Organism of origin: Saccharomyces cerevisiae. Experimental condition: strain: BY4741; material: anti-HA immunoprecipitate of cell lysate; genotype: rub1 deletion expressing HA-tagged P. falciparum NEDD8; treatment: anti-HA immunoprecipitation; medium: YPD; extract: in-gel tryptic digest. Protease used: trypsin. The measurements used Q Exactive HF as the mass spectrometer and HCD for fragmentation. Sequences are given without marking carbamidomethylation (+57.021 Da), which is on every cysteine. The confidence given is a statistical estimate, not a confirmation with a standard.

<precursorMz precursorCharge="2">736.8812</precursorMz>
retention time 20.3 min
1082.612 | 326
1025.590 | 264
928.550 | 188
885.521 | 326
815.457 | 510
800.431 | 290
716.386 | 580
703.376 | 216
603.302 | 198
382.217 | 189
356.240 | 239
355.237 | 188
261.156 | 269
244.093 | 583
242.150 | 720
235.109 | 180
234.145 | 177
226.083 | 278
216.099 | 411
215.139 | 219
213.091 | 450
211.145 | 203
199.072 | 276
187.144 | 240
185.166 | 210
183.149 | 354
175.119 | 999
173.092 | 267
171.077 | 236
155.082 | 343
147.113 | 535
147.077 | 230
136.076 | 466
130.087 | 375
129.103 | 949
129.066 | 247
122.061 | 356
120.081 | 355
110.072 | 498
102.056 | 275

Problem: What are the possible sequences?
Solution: SSTDGPIVLQYHR
Estimated probability: 99%
Alternative assignments: -

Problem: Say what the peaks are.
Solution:
  110.072 immonium H
  136.076 immonium Y
  147.077 a2
  175.119 y1
  603.302 y4
  716.386 y5
  815.457 y6
  1025.590 y8
  1082.612 y9

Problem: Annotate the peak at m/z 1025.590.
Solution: It is y8 at m/z 1025.590: the last 8 residues (PIVLQYHR), charge 1+.

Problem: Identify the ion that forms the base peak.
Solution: The identity of the m/z 175.119 peak is y1: the last residue (R), charge 1+.

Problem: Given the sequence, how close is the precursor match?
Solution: Taking 736.8782 as the calculated m/z, the error equals +4.0 ppm.